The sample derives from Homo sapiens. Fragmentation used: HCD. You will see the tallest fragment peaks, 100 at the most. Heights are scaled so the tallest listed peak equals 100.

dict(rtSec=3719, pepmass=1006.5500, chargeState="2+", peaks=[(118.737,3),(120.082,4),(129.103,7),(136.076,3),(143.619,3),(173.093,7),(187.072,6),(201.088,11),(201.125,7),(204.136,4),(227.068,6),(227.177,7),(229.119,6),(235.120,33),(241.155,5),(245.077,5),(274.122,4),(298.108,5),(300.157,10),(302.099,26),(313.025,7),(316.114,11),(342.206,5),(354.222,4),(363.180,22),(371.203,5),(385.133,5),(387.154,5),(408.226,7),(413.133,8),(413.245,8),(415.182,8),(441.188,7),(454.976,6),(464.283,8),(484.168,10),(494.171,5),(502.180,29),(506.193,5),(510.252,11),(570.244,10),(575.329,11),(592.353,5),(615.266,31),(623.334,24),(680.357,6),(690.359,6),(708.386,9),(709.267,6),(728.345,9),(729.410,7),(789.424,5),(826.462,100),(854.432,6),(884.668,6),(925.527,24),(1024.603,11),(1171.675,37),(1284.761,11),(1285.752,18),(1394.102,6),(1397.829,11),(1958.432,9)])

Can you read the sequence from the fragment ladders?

The precursor appears at m/z 1006.5500 with charge 2+; its neutral mass is 2011.085 Da.

y fragments, read from the C-terminus, starting with one water and one proton (19.018):
y2 204.136: +185.118 = tentatively G + K, order unknown
y4 464.283: +260.147 = tentatively F + L/I, order unknown
y5 592.353: +128.070 = Q
y6 729.410: +137.057 = H
y7 826.462: +97.052 = P
y8 925.527: +99.065 = V
y9 1024.603: +99.076 = V
y10 1171.675: +147.072 = F
y11 1284.761: +113.086 = L/I
y12 1397.829: +113.068 = L/I
From the last y ion to the intact peptide (MH+): 614.26 = a gap of unknown composition

b series, N-terminal residue first, counted from a proton (1.007):
b2 201.088: +200.081 = tentatively A + E, order unknown
b3 316.114: +115.026 = D
b4 387.154: +71.040 = A
b5 502.180: +115.026 = D
b6 615.266: +113.086 = L/I
b7 728.345: +113.079 = L/I

Together the steps give {200.081}DADLLLFVVPHQ{260.147}{185.118}, with each open stretch written as its mass. Mass does not tell L from I, so L stands for either.

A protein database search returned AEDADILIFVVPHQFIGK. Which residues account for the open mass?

200.081 Da is AE, whose residues add up to 200.080.
260.147 Da is FI, whose residues add up to 260.152.
185.118 Da is GK, whose residues add up to 185.116.
Peptide mass: 2011.078 Da (calculated).

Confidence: 0.99
Ion assignments: 826.462: y7, 1171.675: y10, 235.120: int PH, 615.266: b6, 502.180: b5, 302.099: int DAD, 925.527: y8, 623.334: int PHQFI, 363.180: int PHQ, 316.114: b3, 201.088: b2, 1024.603: y9, 1284.761: y11, 1397.829: y12, 575.329: y5-NH3, 510.252: int PHQF, 484.168: b5-H2O, 300.157: int ADI, 728.345: b7, 415.182: int DADI, 413.245: int ADIL, 464.283: y4, 201.125: int DI-CO, 227.177: int IL, 729.410: y6, 173.093: a2, 129.103: y1-H2O, 680.357: int PHQFIG, 187.072: int DA, 227.068: int ED-H2O, 229.119: int DI, 592.353: y5, 387.154: b4, 342.206: int DIL, 245.077: int ED, 298.108: b3-H2O, 204.136: y2, 120.082: imm F